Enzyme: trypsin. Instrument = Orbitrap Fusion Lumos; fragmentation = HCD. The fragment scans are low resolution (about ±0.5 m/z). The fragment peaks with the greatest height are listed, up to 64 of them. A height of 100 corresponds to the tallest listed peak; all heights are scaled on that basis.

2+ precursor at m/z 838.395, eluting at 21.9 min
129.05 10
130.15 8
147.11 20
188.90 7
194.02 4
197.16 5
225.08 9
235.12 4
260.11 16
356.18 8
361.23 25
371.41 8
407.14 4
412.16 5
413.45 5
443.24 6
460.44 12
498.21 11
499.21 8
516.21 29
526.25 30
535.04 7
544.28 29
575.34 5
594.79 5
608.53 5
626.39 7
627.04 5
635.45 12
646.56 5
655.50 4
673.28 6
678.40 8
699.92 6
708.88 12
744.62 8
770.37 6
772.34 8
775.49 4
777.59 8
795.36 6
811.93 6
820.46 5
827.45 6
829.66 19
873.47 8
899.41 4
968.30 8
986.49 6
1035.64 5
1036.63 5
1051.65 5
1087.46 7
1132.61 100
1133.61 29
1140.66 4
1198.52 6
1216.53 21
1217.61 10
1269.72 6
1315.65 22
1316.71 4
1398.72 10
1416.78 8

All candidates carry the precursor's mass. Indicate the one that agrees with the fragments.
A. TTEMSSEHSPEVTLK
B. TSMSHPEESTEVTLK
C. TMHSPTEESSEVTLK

B, that is, TSMSHPEESTEVTLK.

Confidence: 0.99
Fragment annotation: y1-H2O+ = 129.05 | y1+ = 147.11 | y2+ = 260.11 | y3+ = 361.23 | b4+ = 407.14 | y4-NH3+ = 443.24 | y4+ = 460.44 | a5+ = 516.21 | b5-H2O+ = 526.25 | b5+ = 544.28 | y11++ = 635.45 | y6-NH3+ = 673.28 | b13++ = 708.88 | y13++ = 744.62 | b7+ = 770.37 | y7+ = 777.59 | prec-H2O++ = 829.66 | b8+ = 899.41 | b9-H2O+ = 968.30 | b9+ = 986.49 | y9+ = 1035.64 | b10+ = 1087.46 | y10+ = 1132.61 | y10+ 13C = 1133.61 | b11-H2O+ = 1198.52 | b11+ = 1216.53 | b11+ 13C = 1217.61 | y11+ = 1269.72 | b12+ = 1315.65 | b12+ 13C = 1316.71 | b13-H2O+ = 1398.72 | b13+ = 1416.78